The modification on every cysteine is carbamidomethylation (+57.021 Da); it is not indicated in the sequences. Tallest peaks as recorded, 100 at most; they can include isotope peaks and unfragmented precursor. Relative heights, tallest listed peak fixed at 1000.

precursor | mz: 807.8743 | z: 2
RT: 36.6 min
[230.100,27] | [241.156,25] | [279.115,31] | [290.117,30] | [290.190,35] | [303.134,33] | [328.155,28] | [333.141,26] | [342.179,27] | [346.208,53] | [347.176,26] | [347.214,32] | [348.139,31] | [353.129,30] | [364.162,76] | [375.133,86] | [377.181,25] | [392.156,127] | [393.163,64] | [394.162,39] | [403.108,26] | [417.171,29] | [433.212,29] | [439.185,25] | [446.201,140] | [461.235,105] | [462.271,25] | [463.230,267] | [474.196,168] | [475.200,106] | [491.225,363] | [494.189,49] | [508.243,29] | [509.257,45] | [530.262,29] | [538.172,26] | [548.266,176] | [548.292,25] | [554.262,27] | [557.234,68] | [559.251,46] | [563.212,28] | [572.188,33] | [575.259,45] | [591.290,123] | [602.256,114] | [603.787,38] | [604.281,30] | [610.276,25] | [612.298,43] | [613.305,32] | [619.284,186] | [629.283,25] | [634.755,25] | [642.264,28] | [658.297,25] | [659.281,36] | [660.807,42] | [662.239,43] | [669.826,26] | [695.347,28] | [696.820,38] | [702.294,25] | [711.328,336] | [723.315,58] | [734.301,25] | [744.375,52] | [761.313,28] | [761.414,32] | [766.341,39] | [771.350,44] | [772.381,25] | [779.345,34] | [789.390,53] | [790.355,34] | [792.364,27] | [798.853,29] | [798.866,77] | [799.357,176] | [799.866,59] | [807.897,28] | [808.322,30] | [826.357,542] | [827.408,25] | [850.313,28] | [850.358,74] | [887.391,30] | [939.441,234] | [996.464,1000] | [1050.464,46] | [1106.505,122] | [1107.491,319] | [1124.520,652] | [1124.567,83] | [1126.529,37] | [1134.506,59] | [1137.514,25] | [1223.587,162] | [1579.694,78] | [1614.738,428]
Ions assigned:
| m/z | ion |
|---|---|
| 346.21 | y4 |
| 461.24 | y5 |
| 548.27 | y6 |
| 711.33 | y7 |
| 826.36 | y8 |
| 939.44 | y9 |
| 996.46 | y10 |
| 1124.52 | y11 |
| 1223.59 | y12 |
| 612.30 | y12(2+) |
| 392.16 | b4 |
| 491.23 | b5 |
| 619.28 | b6 |
| 789.39 | b8 |
| 1106.51 | y11-H2O |
| 1107.49 | y11-NH3 |
| 603.79 | y12-NH3(2+) |
| 660.81 | y13-NH3(2+) |
| 375.13 | b4-NH3 |
| 474.20 | b5-NH3 |
| 602.26 | b6-NH3 |
| 658.30 | b7-H2O |
| 659.28 | b7-NH3 |
| 887.39 | b9-NH3 |
| 364.16 | a4 |
| 463.23 | a5 |
| 591.29 | a6 |
| 798.87 | precursor-H2O(2+) |
| 799.36 | precursor-NH3(2+) |
| 1614.74 | precursor |
| 342.18 | internal NVQ |
| 393.16 | b4 isotope |
| 475.20 | b5-NH3 isotope |
Top candidate: YGGNVQGLDYSDGAAK [99%]
Mods: none; Share of listed intensity explained: 72%; Bond coverage: 9 of 15; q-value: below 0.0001; Precursor neutral mass: 1613.734 Da; Order not fixed by the main ion series: Y1-N4, G13-K16

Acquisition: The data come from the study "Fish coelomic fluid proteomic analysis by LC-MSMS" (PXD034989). Digestion protease: trypsin. Acquired on timsTOF Pro.